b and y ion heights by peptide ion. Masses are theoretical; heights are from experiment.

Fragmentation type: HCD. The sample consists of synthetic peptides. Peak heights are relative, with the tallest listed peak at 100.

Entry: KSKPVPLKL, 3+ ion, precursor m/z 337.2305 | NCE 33
132.102,10 y1
216.134,26 b2
235.670,22 y4 2+
260.197,100 y2
344.229,16 b3
373.281,18 y3
441.282,4 b4
470.334,49 y4
540.350,4 b5
666.455,4 y6

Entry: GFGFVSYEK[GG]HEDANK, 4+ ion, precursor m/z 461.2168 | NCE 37
147.113,58 y1
205.097,100 b2
261.156,67 y2
262.119,15 b3
332.193,31 y3
447.220,25 y4
478.233,17 y7 2+
542.755,18 y8 2+
576.262,28 y5
624.286,33 y9 2+
667.802,40 y10 2+
713.321,57 y6
717.336,12 y11 2+
955.459,20 y7
1084.502,22 y8

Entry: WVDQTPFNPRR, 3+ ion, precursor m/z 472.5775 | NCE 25
175.119,2 y1
286.155,6 b2
393.722,8 y6 2+
444.246,7 y7 2+
508.275,24 y8 2+
565.789,100 y9 2+
615.323,43 y10 2+

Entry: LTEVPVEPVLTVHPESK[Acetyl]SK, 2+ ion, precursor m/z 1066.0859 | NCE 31
215.139,12 b2
344.182,92 b3
443.250,17 b4
540.303,13 b5
682.383,43 y12 2+
717.378,89 y6
844.965,51 y15 2+
854.437,75 y7
953.505,30 y8
1054.553,43 y9
1167.637,15 y10
1363.758,100 y12
1492.801,16 y13
1688.922,68 y15

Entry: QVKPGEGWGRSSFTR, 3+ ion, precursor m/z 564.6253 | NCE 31
175.119,3 y1
228.134,3 b2
527.265,8 y9 2+
597.299,1 y5
620.297,6 y11 2+
668.823,100 y12 2+
732.871,27 y13 2+
782.405,2 y14 2+

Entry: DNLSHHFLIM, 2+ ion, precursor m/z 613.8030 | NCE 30
150.058,23 y1
230.077,31 b2
263.142,38 y2
284.130,4 b5 2+
343.161,6 b3
352.659,7 b6 2+
426.193,76 b7 2+
482.735,100 b8 2+
539.277,24 b9 2+
556.289,3 y9 2+
567.252,7 b5
660.354,3 y5
704.311,32 b6
797.413,3 y6
851.379,38 b7
884.445,8 y7
964.464,57 b8
997.529,3 y8
1077.548,6 b9

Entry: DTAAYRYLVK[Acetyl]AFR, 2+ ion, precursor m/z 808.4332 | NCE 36
175.119,28 y1
217.082,10 b2
288.119,17 b3
322.187,7 y2
359.156,12 b4
393.224,7 y3
522.219,2 b5
547.827,2 y8 2+
563.330,10 y4
612.325,2 b10 2+
629.359,4 y9 2+
662.398,14 y5
664.877,3 y10 2+
678.321,6 b6
700.396,5 y11 2+
750.920,100 y12 2+
775.482,17 y6
841.384,4 b7
938.546,37 y7
954.468,8 b8
1053.536,15 b9
1223.642,8 b10
1294.679,10 b11
1441.747,4 b12